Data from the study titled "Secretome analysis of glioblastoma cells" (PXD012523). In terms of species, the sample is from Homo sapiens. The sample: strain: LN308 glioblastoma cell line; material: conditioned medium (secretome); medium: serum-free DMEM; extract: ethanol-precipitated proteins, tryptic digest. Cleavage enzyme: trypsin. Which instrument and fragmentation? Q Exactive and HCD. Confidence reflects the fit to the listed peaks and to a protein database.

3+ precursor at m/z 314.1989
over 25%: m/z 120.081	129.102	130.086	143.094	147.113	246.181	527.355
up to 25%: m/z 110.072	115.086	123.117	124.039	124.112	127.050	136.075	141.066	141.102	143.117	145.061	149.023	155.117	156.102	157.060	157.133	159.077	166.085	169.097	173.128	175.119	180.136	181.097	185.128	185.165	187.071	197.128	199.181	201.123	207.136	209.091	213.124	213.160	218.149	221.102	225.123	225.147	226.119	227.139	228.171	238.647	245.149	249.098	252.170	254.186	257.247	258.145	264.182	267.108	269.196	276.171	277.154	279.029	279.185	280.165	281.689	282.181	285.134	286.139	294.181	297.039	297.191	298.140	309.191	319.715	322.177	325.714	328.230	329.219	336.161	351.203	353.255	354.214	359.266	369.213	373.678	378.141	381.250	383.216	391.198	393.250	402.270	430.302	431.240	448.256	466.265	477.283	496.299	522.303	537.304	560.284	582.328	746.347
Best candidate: (+57.02)-DLKPAIVK
Assignment confidence: 0.65
Other possibilities: D(+57.02)LKPAIVK (confidence 0.05)
Marked peaks, taking the likeliest candidate:
129.102	y_1-H2O
147.113	y_1
246.181	y_2
130.086	y_1-NH3
527.355	y_5
282.181	internal-PAI
258.145	a_2
359.266	y_3
430.302	y_4
264.182	y_5++
228.171	y_2-H2O
297.191	internal-KPA
319.715	y_6-NH3++
328.230	y_6++
145.061	a_1
381.250	internal-PAIV
286.139	b_2
180.136	y_3++
582.328	b_5